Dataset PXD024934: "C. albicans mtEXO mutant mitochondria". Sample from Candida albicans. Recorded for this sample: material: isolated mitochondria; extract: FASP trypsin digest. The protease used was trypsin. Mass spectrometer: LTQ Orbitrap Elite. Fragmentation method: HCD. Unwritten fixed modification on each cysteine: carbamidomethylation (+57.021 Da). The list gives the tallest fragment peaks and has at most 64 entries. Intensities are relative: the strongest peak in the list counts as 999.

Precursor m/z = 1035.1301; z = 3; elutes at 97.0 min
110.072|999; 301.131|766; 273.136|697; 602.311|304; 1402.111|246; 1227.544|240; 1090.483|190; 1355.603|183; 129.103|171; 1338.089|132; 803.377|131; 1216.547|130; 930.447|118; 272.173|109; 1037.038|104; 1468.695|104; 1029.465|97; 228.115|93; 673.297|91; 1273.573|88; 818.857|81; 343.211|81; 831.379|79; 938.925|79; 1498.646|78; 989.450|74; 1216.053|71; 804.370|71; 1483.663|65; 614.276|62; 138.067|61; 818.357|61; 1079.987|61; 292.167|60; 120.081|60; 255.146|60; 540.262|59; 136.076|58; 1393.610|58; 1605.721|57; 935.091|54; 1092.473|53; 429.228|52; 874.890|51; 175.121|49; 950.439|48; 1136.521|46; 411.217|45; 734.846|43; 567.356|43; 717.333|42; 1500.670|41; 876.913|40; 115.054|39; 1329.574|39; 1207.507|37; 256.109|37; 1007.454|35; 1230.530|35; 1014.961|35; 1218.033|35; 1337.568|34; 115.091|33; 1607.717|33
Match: HYKEDCIEEFFHLQHCVNDCVAPR (99%)
Mods: only the fixed ones; Error: +4.8 ppm; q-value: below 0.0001; Taxon: Candida albicans; Measured neutral mass: 3102.368 Da
What each peak is:
110.072|999 Imm-H; 301.131|766 b2; 273.136|697 a2; 602.311|304 y5; 1402.111|246 y22²⁺; 1227.544|240 y10; 1090.483|190 y9; 1355.603|183 y11; 129.103|171 ?; 1338.089|132 y21²⁺; 803.377|131 y13²⁺; 1216.547|130 y19²⁺ M+1; 930.447|118 y8; 272.173|109 y2; 1037.038|104 ?; 1468.695|104 y12; 1029.465|97 precursor-NH3³⁺; 228.115|93 ?; 673.297|91 b5; 1273.573|88 y20²⁺; 818.857|81 b12²⁺ M+1; 343.211|81 y3; 831.379|79 y7; 938.925|79 b14²⁺; 1498.646|78 b11; 989.450|74 y23³⁺; 1216.053|71 y19²⁺; 804.370|71 ?; 1483.663|65 y23²⁺; 614.276|62 y10²⁺; 138.067|61 ?; 818.357|61 b12²⁺; 1079.987|61 ?; 292.167|60 int YK; 120.081|60 Imm-F; 255.146|60 y2-NH3; 540.262|59 b4-H2O; 136.076|58 Imm-Y; 1393.610|58 y22-NH3²⁺; 1605.721|57 y13; 935.091|54 y22³⁺; 1092.473|53 ?; 429.228|52 b3; 874.890|51 b13²⁺; 175.121|49 y1; 950.439|48 y15²⁺; 1136.521|46 ?; 411.217|45 b3-H2O; 734.846|43 y12²⁺; 567.356|43 ?; 717.333|42 y6; 1500.670|41 ?; 876.913|40 y14²⁺; 115.054|39 ?; 1329.574|39 y21-NH3²⁺; 1207.507|37 ?; 256.109|37 ?; 1007.454|35 b15²⁺; 1230.530|35 ?; 1014.961|35 y16²⁺; 1218.033|35 ?; 1337.568|34 ?; 115.091|33 ?; 1607.717|33 ?